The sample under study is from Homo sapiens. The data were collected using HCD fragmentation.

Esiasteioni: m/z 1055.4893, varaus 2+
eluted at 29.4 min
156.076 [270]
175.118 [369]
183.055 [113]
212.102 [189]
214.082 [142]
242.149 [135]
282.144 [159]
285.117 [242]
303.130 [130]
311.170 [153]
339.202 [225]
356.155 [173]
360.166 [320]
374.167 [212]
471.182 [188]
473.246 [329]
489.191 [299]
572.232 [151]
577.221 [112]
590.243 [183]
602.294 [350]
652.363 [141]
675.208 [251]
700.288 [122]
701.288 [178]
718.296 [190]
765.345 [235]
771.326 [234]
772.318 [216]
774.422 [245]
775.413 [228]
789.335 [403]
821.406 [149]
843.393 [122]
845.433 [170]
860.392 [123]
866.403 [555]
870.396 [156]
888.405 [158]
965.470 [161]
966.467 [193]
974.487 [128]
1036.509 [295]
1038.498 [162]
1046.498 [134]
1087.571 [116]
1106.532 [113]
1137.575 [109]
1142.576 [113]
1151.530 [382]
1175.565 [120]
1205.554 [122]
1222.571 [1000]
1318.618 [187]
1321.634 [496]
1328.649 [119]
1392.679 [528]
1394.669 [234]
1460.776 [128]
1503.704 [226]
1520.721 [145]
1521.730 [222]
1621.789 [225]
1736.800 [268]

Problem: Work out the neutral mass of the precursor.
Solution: 2108.964 Da = 2 × (m/z − 1.00728).

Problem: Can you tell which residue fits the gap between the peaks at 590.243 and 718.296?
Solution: For a gap of 128.053, the match is glutamine (Q), with residue mass 128.059.

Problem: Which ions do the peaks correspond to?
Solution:
- 156.08: y1 +H
- 360.17: y3 +GF
- 473.25: y4 +L
- 602.29: y5 +Q[Deamidated]
- 765.35: y6 +Y
- 866.40: y7 +T
- 965.47: y8 +V
- 1036.51: y9 +A
- 1151.53: y10 +D
- 1222.57: y11 +A
- 1321.63: y12 +V
- 1392.68: y13 +A
- 1520.72: y14 +Q
- 1621.79: y15 +T
- 1736.80: y16 +D
- 303.13: b4
- 374.17: b5 +A
- 489.19: b6 +D
- 590.24: b7 +T
- 718.30: b8 +Q
- 789.34: b9 +A
- 888.41: b10 +V
- 1205.55: y11-NH3
- 1503.70: y14-NH3
- 860.39: y16-NH3(2+)
- 214.08: b3-H2O
- 285.12: b4-H2O
- 356.16: b5-H2O
- 471.18: b6-H2O
- 572.23: b7-H2O
- 700.29: b8-H2O
- 771.33: b9-H2O
- 772.32: b9-NH3
- 870.40: b10-H2O
- 1046.50: p-H2O(2+)
- 242.15: internal AVA
- 966.47: y8 iso1
- 1521.73: y14 iso1

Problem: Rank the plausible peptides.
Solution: SGSAADTQAVADAVTYQ[Deamidated]LGFH
Probability: 99%

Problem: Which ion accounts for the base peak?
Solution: It is y11 at m/z 1222.571: the last 11 residues (ADAVTYQLGFH), charge 1+.

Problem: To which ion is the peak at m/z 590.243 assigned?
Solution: The identity of the m/z 590.243 peak is b7: the first 7 residues (SGSAADT), charge 1+.

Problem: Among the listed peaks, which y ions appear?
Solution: y1, y3, y4, y5, y6, y7, y8, y9, y10, y11, y12, y13, y14, y15 and y16.